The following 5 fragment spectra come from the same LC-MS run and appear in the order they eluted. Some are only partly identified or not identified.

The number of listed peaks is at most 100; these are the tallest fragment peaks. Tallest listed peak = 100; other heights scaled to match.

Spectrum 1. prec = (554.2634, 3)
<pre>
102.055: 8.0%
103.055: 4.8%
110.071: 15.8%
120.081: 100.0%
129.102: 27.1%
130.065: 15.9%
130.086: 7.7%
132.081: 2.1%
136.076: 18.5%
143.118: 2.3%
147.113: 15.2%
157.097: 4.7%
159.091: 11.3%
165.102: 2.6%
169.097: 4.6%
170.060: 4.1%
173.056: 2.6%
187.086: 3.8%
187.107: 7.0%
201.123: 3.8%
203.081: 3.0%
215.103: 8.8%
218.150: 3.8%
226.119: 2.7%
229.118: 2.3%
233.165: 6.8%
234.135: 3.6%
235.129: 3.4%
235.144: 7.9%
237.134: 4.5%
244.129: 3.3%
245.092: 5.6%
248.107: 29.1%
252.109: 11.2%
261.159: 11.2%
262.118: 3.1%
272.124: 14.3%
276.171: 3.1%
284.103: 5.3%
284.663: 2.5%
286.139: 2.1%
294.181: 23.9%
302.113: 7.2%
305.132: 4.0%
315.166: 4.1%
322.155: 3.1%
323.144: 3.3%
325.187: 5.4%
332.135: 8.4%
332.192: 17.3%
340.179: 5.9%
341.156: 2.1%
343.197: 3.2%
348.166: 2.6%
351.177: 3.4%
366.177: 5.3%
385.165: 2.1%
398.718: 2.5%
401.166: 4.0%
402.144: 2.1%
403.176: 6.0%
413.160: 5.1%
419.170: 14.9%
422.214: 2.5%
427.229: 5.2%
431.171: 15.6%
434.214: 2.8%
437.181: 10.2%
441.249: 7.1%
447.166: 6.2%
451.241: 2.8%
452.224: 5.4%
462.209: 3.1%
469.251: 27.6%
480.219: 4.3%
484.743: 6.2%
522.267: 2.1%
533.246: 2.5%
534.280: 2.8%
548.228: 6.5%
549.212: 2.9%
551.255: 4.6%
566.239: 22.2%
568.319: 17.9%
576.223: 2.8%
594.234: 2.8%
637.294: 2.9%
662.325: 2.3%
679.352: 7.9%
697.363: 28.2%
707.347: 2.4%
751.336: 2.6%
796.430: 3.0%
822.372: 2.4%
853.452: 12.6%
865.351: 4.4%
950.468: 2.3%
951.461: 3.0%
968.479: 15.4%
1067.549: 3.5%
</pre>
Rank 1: FN[Ammonia-loss]WYVDGVEVHNAK, probability 0.70 or something unlisted, probability 0.30
Neutral mass: 1659.768 Da
Assignments: y_1 at 147.11, y_2 at 218.15, y_3 at 332.19, y_4 at 469.25, y_4++ at 235.13, y_5 at 568.32, y_5++ at 284.66, y_6 at 697.36, y_7 at 796.43, y_7++ at 398.72, y_8 at 853.45, y_8++ at 427.23, y_9 at 968.48, y_9++ at 484.74, y_10 at 1067.55, y_10++ at 534.28, b_2 at 245.09, b_3 at 431.17, b_4 at 594.23, b_7 at 865.35, y_1-H2O at 129.10, y_1-NH3 at 130.09, y_2-NH3 at 201.12, y_3-NH3 at 315.17, y_4-H2O at 451.24, y_4-NH3 at 452.22, y_6-H2O at 679.35, y_6-H2O++ at 340.18, y_9-H2O at 950.47, y_9-NH3 at 951.46, b_3-H2O at 413.16, b_4-H2O at 576.22, a_3 at 403.18, a_4 at 566.24, internal-GV at 157.10, internal-DG at 173.06, internal-VD-CO at 187.11, internal-VD at 215.10, internal-VE at 229.12, internal-VH at 237.13, internal-HN at 252.11, internal-VDG at 272.12, internal-N[Ammonia-loss]W at 284.10, internal-GVE at 286.14, internal-HNA at 323.14, internal-EVH-H2O at 348.17, internal-VHN at 351.18, internal-EVH at 366.18, internal-DGVE at 401.17, internal-VHNA at 422.21, internal-N[Ammonia-loss]WY at 447.17, internal-EVHN at 480.22, E immonium at 102.06, H immonium at 110.07, F immonium at 120.08, Y immonium at 136.08, W immonium at 159.09

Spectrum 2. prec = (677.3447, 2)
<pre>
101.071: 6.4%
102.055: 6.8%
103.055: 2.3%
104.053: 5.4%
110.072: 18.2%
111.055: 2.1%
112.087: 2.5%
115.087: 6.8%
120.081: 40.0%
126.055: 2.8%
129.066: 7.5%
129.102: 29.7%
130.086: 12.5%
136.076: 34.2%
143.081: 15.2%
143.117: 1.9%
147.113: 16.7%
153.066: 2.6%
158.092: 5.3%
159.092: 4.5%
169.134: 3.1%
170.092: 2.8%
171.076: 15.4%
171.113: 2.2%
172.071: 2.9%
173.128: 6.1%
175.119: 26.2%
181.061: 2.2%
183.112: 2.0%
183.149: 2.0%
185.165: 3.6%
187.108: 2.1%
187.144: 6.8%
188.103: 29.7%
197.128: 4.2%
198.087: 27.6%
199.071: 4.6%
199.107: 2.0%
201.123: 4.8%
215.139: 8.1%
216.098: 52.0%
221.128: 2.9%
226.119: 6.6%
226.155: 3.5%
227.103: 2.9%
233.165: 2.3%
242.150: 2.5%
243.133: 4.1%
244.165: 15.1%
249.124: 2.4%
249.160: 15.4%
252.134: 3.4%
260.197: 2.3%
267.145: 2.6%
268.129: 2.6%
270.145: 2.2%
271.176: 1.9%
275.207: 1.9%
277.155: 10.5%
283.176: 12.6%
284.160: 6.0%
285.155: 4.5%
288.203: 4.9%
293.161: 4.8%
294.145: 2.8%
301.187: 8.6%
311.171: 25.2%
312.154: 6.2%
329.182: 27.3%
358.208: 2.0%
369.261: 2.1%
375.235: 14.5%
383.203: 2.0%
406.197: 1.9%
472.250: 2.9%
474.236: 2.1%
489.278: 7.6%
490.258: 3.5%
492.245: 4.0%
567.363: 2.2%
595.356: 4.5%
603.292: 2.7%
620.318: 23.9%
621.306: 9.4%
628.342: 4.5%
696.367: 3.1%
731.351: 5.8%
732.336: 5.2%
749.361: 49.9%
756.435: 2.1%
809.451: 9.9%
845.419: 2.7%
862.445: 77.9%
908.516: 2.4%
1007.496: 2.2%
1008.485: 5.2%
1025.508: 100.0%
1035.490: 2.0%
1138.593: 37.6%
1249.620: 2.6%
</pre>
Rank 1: NTLYLQ[Deamidated]MNSLR, probability 0.90 or NTLYLQMN[Deamidated]SLR, probability 0.05
Same sequence; the site is what is uncertain.
Calculated monoisotopic mass: 1352.6758 Da
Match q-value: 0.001
Neutral mass: 1352.675 Da
Order not shown by the fragments: N1-T2
Assignments (top candidate): y_1 at 175.12, y_2 at 288.20, y_3 at 375.24, y_4 at 489.28, y_5 at 620.32, y_6 at 749.36, y_7 at 862.45, y_8 at 1025.51, y_9 at 1138.59, b_2 at 216.10, b_3 at 329.18, b_4 at 492.25, y_1-NH3 at 158.09, y_2-NH3 at 271.18, y_3-NH3 at 358.21, y_4-NH3 at 472.25, y_5-NH3 at 603.29, y_6-H2O at 731.35, y_6-NH3 at 732.34, y_7-NH3 at 845.42, y_8-H2O at 1007.50, y_8-NH3 at 1008.49, b_2-H2O at 198.09, b_2-NH3 at 199.07, b_3-H2O at 311.17, b_3-NH3 at 312.15, b_4-H2O at 474.24, a_2 at 188.10, a_3 at 301.19, internal-SL-CO at 173.13, internal-SL-H2O at 183.11, internal-TL-CO at 187.14, internal-TL-H2O at 197.13, internal-SL at 201.12, internal-TL at 215.14, internal-LQ[Deamidated] at 243.13, internal-LY-CO at 249.16, internal-LY at 277.16, internal-YLQ[Deamidated] at 406.20, M immonium at 104.05, R-NH3 immonium at 112.09, Y immonium at 136.08

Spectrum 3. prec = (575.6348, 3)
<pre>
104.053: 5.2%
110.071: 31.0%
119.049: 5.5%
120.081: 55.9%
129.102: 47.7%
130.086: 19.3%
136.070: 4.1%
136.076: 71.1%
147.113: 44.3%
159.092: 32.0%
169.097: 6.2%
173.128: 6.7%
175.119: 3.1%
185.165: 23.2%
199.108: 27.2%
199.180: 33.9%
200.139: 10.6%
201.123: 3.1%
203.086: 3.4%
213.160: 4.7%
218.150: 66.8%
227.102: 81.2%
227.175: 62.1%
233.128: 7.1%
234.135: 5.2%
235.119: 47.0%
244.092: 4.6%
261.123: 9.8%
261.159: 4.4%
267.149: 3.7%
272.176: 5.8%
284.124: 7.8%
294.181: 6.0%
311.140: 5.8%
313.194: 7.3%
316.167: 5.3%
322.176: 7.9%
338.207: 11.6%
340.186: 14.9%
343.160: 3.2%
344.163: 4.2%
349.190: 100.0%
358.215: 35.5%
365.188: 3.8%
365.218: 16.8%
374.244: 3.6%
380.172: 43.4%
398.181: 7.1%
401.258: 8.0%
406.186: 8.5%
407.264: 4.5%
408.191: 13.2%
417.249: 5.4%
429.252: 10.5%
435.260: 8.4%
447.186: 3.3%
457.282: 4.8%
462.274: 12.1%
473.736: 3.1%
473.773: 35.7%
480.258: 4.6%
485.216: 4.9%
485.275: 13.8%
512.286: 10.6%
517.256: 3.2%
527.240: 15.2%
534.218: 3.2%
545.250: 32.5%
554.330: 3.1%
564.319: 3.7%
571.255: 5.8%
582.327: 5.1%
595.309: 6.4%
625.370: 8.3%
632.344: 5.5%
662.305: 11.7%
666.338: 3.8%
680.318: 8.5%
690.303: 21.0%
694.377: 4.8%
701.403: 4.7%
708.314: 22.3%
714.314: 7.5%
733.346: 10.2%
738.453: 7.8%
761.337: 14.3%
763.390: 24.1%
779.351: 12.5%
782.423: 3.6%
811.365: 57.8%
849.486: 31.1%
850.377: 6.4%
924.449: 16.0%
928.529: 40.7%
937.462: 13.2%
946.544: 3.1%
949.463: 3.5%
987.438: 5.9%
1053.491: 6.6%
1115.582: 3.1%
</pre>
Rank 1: HPYFYAPE[Dehydrated]LLFFAK, probability 0.90
Calculated monoisotopic mass: 1723.8762 Da
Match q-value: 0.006
Neutral mass: 1723.883 Da
Order not shown by the fragments: H1-P2
Assignments: y_1 at 147.11, y_2 at 218.15, y_3 at 365.22, y_4 at 512.29, y_5 at 625.37, y_6 at 738.45, y_7 at 849.49, y_8 at 946.54, y_8++ at 473.77, b_2 at 235.12, b_3 at 398.18, b_4 at 545.25, b_5 at 708.31, b_6 at 779.35, b_8 at 987.44, y_1-H2O at 129.10, y_1-NH3 at 130.09, y_2-H2O at 200.14, y_2-NH3 at 201.12, y_8-H2O at 928.53, b_3-H2O at 380.17, b_4-H2O at 527.24, b_5-H2O at 690.30, b_6-H2O at 761.34, b_8-H2O++ at 485.22, a_4 at 517.26, a_5 at 680.32, internal-AP at 169.10, internal-LL-CO at 199.18, internal-LL at 227.18, internal-PY-CO at 233.13, internal-PY at 261.12, internal-LF at 261.16, internal-YF at 311.14, internal-PE[Dehydrated]L at 322.18, internal-E[Dehydrated]LL at 338.21, internal-LLF at 374.24, internal-PYF at 408.19, internal-PE[Dehydrated]LL at 435.26, internal-E[Dehydrated]LLF at 485.28, internal-PYFY at 571.26, internal-PE[Dehydrated]LLF at 582.33, H immonium at 110.07, F immonium at 120.08, Y immonium at 136.08

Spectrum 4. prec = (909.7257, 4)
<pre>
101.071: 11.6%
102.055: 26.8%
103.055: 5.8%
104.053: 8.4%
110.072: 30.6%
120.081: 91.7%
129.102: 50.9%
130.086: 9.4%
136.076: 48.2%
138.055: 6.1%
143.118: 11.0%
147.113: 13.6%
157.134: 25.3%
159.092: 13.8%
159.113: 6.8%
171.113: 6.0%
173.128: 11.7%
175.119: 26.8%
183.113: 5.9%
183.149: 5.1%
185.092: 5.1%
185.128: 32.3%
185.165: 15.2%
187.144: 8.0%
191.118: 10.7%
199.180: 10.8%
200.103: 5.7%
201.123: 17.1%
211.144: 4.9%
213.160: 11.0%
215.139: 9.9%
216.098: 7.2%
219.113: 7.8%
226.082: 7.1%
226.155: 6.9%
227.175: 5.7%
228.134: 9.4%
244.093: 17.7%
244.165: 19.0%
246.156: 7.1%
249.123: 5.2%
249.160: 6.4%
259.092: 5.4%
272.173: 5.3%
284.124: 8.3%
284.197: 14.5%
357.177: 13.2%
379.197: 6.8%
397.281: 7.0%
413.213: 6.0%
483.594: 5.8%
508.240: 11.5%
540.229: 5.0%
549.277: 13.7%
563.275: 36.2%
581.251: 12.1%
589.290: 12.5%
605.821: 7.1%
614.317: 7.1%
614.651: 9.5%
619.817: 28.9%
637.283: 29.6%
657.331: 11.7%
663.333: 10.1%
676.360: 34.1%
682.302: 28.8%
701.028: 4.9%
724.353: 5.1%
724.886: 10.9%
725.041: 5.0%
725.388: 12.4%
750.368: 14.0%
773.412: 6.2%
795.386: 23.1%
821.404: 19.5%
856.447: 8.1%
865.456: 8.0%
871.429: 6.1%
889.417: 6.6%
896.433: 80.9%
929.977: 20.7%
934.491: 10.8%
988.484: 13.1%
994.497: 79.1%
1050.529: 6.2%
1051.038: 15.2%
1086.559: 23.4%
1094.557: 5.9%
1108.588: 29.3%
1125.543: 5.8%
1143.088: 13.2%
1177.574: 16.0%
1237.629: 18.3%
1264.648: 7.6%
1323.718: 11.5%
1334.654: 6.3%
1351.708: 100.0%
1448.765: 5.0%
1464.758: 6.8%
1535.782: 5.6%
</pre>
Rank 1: SGNTFRPEVHLLPPPSEELALNELVTLTC[Cysteinyl]LAR, probability 0.85 or something unlisted, probability 0.15
Calculated monoisotopic mass: 3634.8487 Da
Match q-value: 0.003
Neutral mass: 3634.874 Da
Order not shown by the fragments: S1-E8, P15-S16, L21-N22, L24-V25, C29-L30
Assignments: y_1 at 175.12, y_2 at 246.16, y_4 at 581.25, y_5 at 682.30, y_6 at 795.39, y_7 at 896.43, y_9 at 1108.59, y_10 at 1237.63, y_12 at 1464.76, y_13 at 1535.78, y_19++ at 1094.56, b_8 at 889.42, b_9 at 988.48, b_10 at 1125.54, b_10++ at 563.28, b_11++ at 619.82, b_12 at 1351.71, b_12++ at 676.36, b_13 at 1448.77, b_13++ at 724.89, b_13+++ at 483.59, b_14++ at 773.41, b_16++ at 865.46, b_17++ at 929.98, b_18++ at 994.50, b_19++ at 1051.04, b_19+++ at 701.03, b_20++ at 1086.56, b_23++ at 1264.65, y_11-NH3 at 1334.65, b_16-H2O++ at 856.45, a_12 at 1323.72, internal-LA-CO at 157.13, internal-VT-CO at 173.13, internal-VT-H2O at 183.11, internal-LP-CO at 183.15, internal-PS at 185.09, internal-LA at 185.13, internal-LV-CO at 185.17, internal-TL-CO at 187.14, internal-LL-CO at 199.18, internal-VT at 201.12, internal-LP at 211.14, internal-LV at 213.16, internal-TL at 215.14, internal-NT at 216.10, internal-NE-H2O at 226.08, internal-LL at 227.18, internal-LN at 228.13, internal-NE at 244.09, internal-TF at 249.12, internal-EE at 259.09, internal-LNE at 357.18, internal-PPPS at 379.20, internal-PPPSE at 508.24, internal-PPSEE at 540.23, internal-PPPSEE at 637.28, E immonium at 102.06, H immonium at 110.07, F immonium at 120.08, b_13++ 13C at 725.39

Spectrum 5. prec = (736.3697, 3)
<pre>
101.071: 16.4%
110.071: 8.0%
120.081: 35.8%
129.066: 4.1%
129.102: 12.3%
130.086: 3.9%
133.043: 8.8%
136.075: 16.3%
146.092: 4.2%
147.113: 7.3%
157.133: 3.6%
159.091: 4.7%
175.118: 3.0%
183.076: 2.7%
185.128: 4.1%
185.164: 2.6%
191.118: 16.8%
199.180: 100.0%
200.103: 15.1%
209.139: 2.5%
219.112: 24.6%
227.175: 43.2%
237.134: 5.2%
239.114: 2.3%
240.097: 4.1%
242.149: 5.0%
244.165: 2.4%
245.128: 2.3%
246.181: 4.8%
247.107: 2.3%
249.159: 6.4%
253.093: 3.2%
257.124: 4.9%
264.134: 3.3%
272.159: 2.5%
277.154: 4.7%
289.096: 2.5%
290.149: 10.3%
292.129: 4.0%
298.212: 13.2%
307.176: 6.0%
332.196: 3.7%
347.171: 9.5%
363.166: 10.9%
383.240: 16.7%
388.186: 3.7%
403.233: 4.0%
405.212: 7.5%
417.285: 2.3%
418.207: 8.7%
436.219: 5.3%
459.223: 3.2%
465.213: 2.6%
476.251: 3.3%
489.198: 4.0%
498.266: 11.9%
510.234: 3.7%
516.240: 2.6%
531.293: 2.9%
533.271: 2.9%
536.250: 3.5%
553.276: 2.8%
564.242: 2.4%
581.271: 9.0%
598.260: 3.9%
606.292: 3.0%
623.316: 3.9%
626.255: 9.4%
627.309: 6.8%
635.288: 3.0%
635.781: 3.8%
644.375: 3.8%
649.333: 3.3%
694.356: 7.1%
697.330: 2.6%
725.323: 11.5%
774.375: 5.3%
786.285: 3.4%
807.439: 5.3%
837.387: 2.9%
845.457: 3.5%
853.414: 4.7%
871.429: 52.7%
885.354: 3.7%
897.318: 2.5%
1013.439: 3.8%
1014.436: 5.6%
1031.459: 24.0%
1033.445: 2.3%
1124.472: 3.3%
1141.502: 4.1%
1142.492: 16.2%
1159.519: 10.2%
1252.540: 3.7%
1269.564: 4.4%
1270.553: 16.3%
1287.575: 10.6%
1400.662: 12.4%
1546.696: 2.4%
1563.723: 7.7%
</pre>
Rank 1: LIAFAQYLQQC[Carbamidomethyl]PFEDHVK, probability 0.99
Calculated monoisotopic mass: 2206.0881 Da
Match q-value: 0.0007
Neutral mass: 2206.087 Da
Order not shown by the fragments: F4-Q6
Assignments: y_1 at 147.11, y_2 at 246.18, y_3 at 383.24, y_4 at 498.27, y_5 at 627.31, y_6 at 774.38, y_7 at 871.43, y_7++ at 436.22, y_8 at 1031.46, y_9 at 1159.52, y_10 at 1287.58, y_11 at 1400.66, y_12 at 1563.72, b_2 at 227.18, b_3 at 298.21, b_6 at 644.38, b_7 at 807.44, y_1-H2O at 129.10, y_1-NH3 at 130.09, y_7-H2O at 853.41, y_8-NH3 at 1014.44, y_9-H2O at 1141.50, y_9-NH3 at 1142.49, y_10-H2O at 1269.56, y_10-NH3 at 1270.55, y_10-H2O++ at 635.29, y_10-NH3++ at 635.78, y_12-NH3 at 1546.70, y_13-H2O++ at 837.39, a_2 at 199.18, internal-IA-CO at 157.13, internal-IA at 185.13, internal-AF-CO at 191.12, internal-AQ at 200.10, internal-HV-CO at 209.14, internal-AF at 219.11, internal-HV at 237.13, internal-LQ at 242.15, internal-PF at 245.13, internal-YL-CO at 249.16, internal-DH at 253.09, internal-QQ at 257.12, internal-QY-CO at 264.13, internal-YL at 277.15, internal-QC[Carbamidomethyl] at 289.10, internal-AFA at 290.15, internal-QY at 292.13, internal-IAF at 332.20, internal-FAQ at 347.17, internal-AQY at 363.17, internal-IAFA at 403.23, internal-QYL at 405.21, internal-AFAQ at 418.21, internal-AQYL at 476.25, internal-PFED at 489.20, internal-FAQY at 510.23, internal-QYLQ at 533.27, internal-PFEDH at 626.26, internal-PFEDHV at 725.32, Q immonium at 101.07, H immonium at 110.07, F immonium at 120.08, C(cam) immonium at 133.04, Y immonium at 136.08

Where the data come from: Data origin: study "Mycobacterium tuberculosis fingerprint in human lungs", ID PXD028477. The study's record names Homo sapiens and Mycobacterium tuberculosis H37Rv. Sample conditions: material: exhaled breath condensate; extract: total protein, trypsin digest. Digestion: trypsin. The instrument in this experiment was Q Exactive HF-X.